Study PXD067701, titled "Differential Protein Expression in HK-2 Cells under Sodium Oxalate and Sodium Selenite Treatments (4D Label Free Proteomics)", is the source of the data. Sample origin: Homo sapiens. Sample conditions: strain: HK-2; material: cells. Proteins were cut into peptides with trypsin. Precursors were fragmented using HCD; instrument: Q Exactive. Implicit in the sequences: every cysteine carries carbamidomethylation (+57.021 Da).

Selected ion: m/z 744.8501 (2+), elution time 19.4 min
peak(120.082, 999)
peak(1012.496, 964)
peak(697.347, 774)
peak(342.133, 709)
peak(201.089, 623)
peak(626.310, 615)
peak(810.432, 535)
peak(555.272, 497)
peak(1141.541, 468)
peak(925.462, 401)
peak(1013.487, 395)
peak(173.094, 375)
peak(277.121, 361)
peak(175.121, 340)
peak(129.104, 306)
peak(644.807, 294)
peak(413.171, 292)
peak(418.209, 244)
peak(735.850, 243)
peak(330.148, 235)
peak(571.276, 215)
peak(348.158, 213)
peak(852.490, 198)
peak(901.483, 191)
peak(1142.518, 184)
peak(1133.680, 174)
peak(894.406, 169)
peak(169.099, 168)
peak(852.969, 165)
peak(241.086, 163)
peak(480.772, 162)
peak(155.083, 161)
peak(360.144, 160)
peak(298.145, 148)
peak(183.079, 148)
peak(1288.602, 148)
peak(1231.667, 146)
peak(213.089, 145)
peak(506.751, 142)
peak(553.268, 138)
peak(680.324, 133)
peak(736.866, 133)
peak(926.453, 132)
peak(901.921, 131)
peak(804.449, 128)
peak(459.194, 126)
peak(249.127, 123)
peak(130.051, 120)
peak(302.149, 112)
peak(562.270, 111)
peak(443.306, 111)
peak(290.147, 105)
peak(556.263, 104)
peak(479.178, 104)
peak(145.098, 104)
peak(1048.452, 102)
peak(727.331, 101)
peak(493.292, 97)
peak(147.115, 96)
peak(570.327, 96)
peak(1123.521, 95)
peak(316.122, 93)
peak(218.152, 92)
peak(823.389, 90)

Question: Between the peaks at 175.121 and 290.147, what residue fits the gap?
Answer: The residue matching the gap of 115.026 is aspartate (D), residue mass 115.027.

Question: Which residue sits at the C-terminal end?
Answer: R, arginine.

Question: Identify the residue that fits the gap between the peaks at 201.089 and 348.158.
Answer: Difference 147.069, in line with phenylalanine (F) (residue mass 147.068).

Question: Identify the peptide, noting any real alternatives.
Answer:
  EAFESDLAAHQDR 0.99

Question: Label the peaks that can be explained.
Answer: 120.08 [immonium F]; 1012.50 [y9+]; 697.35 [y6+]; 201.09 [b2+]; 626.31 [y5+]; 810.43 [y7+]; 555.27 [y4+]; 1141.54 [y10+]; 925.46 [y8+]; 173.09 [a2+]; 277.12 [int(FE)]; 175.12 [y1+]; 644.81 [y11++]; 418.21 [y3+]; 735.85 [precursor-H2O++]; 330.15 [b3-H2O+]; 571.28 [y10++]; 348.16 [b3+]; 183.08 [b2-H2O+]; 1288.60 [y11+]; 506.75 [y9++]; 680.32 [y12++]; 459.19 [b4-H2O+]; 249.13 [int(FE-CO)]; 562.27 [y10-H2O++]; 290.15 [y2+]; 1123.52 [y10-H2O+]

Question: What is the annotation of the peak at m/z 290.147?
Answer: It is y2+ at m/z 290.147: the last 2 residues (DR), charge 1+.

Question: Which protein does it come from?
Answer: Alpha-actinin-1 (ACTN1, P12814), residues 438 to 450 (other genes whose proteins hold it: 3).

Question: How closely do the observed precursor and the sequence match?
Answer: Error +14.5 ppm vs. calculated m/z 744.8393.

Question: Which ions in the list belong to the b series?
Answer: b2 and b3.